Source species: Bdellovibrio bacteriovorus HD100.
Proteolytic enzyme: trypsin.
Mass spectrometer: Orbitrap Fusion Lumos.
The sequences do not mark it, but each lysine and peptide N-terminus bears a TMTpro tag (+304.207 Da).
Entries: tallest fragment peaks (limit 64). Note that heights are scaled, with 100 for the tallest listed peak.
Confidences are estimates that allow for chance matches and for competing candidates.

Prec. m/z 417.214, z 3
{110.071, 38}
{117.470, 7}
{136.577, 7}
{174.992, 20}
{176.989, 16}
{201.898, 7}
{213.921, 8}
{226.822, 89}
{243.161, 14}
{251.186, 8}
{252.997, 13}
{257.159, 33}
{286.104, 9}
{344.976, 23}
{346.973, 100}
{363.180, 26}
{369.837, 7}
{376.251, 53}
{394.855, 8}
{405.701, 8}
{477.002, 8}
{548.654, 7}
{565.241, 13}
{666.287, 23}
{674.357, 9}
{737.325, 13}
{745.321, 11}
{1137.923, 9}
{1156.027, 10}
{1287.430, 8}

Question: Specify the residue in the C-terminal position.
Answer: R = arginine.

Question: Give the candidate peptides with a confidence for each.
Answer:
1. AHATSDMGR - 99%

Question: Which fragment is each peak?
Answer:
m/z 110.071: H immonium
m/z 257.159: b2^2
m/z 363.180: y3
m/z 376.251: b1
m/z 565.241: y5
m/z 666.287: y6
m/z 737.325: y7

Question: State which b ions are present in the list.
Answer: b1 and b2.

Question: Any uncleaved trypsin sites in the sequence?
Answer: None were missed.